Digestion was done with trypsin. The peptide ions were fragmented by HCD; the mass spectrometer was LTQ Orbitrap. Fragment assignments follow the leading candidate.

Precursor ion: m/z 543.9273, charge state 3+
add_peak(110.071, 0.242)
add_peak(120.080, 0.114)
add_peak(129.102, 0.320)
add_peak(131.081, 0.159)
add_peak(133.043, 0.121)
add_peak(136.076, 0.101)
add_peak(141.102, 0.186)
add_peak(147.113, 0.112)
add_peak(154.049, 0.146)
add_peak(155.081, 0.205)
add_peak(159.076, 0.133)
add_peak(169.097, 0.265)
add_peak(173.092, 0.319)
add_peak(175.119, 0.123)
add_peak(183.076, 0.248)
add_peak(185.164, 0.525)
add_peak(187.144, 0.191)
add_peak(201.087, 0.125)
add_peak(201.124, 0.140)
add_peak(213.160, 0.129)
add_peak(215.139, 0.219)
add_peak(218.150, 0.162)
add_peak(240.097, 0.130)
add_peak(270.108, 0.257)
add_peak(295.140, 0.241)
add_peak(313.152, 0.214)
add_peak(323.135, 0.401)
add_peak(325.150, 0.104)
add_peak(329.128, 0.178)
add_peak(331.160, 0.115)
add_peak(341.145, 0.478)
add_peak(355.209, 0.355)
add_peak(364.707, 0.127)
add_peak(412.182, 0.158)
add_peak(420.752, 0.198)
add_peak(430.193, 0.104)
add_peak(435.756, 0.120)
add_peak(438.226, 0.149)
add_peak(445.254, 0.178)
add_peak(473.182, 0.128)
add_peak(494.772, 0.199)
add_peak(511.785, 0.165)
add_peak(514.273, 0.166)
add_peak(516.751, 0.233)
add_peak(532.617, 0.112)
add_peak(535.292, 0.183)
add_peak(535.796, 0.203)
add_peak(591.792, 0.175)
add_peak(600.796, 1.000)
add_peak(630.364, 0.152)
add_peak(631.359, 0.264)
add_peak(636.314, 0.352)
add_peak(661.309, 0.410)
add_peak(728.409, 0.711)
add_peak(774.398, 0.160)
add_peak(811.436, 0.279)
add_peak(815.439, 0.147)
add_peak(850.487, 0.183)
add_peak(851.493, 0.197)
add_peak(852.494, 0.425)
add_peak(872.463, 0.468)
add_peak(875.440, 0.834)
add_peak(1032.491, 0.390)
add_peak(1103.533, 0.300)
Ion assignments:
110.071  imm. H
129.102  y1-H2O
131.081  AS-CO internal
133.043  imm. C(cam)
136.076  imm. Y
141.102  AP-CO internal
147.113  y1
159.076  AS internal
169.097  AP internal
173.092  a2
183.076  b2-H2O
201.087  b2
201.124  y2-NH3
218.150  y2
270.108  b3-H2O
329.128  PAC[Carbamidomethyl] internal
341.145  b4-H2O
355.209  y3
364.707  y6²⁺
412.182  b5-H2O
430.193  b5
473.182  PAC[Carbamidomethyl]GS internal
516.751  y9²⁺
591.792  y11-H2O²⁺
600.796  y11²⁺
631.359  y5
636.314  y12²⁺
728.409  y6
815.439  y7
872.463  y8
1032.491  y9
1103.533  y10
Possible peptides:
- EASAAPAC[Carbamidomethyl]GSPYLHAK, almost certain, 99%
Calculated monoisotopic mass: 1628.7617 Da
Backbone bonds with an ion: 12 of 15
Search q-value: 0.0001
Precursor neutral mass: 1628.760 Da
Order taken from the database: E1-A2, S3-A4, Y12-L13
Probable co-eluting peptide: VITIM[Oxidation]QNPR (2+, m/z 544.30): y1 175.119, b2 213.160, y4 514.273, y5 661.309, y6 774.398, y7 875.440